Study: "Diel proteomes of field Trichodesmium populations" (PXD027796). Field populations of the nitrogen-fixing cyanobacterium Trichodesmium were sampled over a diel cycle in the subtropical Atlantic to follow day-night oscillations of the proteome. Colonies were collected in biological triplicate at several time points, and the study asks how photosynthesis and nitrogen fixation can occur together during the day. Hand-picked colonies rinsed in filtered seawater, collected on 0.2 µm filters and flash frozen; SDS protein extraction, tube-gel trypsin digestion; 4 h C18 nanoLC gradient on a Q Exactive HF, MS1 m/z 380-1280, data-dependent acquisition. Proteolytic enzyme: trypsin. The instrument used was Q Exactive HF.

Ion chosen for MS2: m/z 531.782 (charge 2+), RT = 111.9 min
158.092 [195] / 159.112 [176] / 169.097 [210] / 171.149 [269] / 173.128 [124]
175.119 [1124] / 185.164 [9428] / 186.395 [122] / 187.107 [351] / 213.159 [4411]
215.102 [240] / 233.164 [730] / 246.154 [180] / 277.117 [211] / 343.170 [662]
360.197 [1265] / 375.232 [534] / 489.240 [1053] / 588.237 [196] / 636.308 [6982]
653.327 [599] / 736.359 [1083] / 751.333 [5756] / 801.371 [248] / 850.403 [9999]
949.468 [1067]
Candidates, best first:
1. LVVDFENAR (confidence 99%)
Modifications: none
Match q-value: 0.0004
Observed mass: 1061.549 Da
Stretches of unproven order: none
Peak identities: {"175.119": "y(1)+", "246.154": "y(2)+", "360.197": "y(3)+", "489.240": "y(4)+", "636.308": "y(5)+", "751.333": "y(6)+", "850.403": "y(7)+", "949.468": "y(8)+", "213.159": "b(2)+", "158.092": "y(1)-NH3+", "343.170": "y(3)-NH3+", "185.164": "a(2)+", "187.107": "int VD-CO", "215.102": "int VD", "277.117": "int FE"}